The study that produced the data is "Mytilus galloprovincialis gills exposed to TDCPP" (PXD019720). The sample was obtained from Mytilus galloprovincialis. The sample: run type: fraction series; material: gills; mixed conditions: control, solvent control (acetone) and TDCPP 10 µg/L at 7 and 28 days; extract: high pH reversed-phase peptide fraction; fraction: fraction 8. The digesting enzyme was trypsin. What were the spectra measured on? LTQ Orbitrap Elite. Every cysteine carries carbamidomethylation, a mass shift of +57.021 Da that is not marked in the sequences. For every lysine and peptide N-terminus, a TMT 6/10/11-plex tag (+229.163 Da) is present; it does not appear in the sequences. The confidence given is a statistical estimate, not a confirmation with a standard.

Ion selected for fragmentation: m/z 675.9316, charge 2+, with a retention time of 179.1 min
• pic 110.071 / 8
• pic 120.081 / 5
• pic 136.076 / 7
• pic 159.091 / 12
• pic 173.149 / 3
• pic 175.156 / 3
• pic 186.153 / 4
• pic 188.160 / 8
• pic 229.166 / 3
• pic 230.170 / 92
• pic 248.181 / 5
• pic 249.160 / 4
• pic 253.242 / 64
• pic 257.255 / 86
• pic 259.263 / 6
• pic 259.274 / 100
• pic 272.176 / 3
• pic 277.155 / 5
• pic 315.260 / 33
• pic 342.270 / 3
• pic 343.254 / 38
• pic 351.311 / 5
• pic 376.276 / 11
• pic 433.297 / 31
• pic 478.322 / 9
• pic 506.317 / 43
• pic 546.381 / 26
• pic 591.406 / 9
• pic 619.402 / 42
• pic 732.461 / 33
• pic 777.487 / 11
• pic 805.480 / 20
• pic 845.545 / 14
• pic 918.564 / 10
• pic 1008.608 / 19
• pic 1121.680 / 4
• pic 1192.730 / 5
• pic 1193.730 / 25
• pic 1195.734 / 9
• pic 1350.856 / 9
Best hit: IYLWLGK (0.99)
PTMs: only the fixed ones
Precursor error: +0.7 ppm
Explained intensity: 58%
Protein: Actin-modulator (MGAL_10B052904, A0A8B6HHG6)
Taxon: Mytilus galloprovincialis
Precursor neutral mass: 1349.849 Da
Fragment matches: y1 +K 376.276, y2 +G 433.297, y3 +L 546.381, y4 +W 732.461, y5 +L 845.545, y6 +Y 1008.608, b1 +I 343.254, b2 +Y 506.317, b3 +L 619.402, b4 +W 805.480, b5 +L 918.564, a1 315.260, a2 478.322, a3 591.406, a4 777.487, parent 1350.856, YL-CO internal 249.160, YL internal 277.155, immonium Y 136.076, immonium W 159.091, whole tag 230.170